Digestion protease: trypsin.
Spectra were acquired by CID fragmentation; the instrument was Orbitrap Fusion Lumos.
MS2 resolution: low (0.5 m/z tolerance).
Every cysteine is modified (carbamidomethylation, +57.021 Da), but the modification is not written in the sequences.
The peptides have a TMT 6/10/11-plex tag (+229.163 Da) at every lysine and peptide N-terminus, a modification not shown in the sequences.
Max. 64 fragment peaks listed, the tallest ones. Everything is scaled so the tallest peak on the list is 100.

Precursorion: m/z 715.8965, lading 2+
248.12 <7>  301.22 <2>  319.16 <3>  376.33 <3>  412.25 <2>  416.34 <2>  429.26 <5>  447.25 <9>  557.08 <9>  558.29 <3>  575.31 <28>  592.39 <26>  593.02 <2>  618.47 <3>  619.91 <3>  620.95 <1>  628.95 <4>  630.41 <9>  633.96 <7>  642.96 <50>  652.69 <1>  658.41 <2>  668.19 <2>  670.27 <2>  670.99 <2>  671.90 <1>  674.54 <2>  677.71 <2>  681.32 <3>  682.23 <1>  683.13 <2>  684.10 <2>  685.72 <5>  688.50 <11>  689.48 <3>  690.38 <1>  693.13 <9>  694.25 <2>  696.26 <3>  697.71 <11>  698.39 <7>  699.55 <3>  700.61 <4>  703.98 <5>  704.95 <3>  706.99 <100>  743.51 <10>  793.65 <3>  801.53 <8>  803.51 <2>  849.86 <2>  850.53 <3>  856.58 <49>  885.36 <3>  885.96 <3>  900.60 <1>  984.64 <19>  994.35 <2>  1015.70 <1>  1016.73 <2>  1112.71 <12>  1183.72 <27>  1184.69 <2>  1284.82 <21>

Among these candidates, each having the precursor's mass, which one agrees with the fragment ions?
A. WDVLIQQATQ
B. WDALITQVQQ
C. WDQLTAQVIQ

A, peptide WDVLIQQATQ. Number of matched b and y ions: 16 for A, 4 for B and 5 for C.

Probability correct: 99%
Matched peaks: 248.12 y2+, 319.16 y3+, 447.25 y4+, 575.31 y5+, 688.50 y6+, 801.53 y7+, 416.34 b1+, 630.41 b3+, 743.51 b4+, 856.58 b5+, 984.64 b6+, 1112.71 b7+, 1183.72 b8+, 1284.82 b9+, 301.22 y3-H2O+, 429.26 y4-H2O+, 706.99 parent-H2O++, 689.48 y6+ isotope, 1184.69 b8+ isotope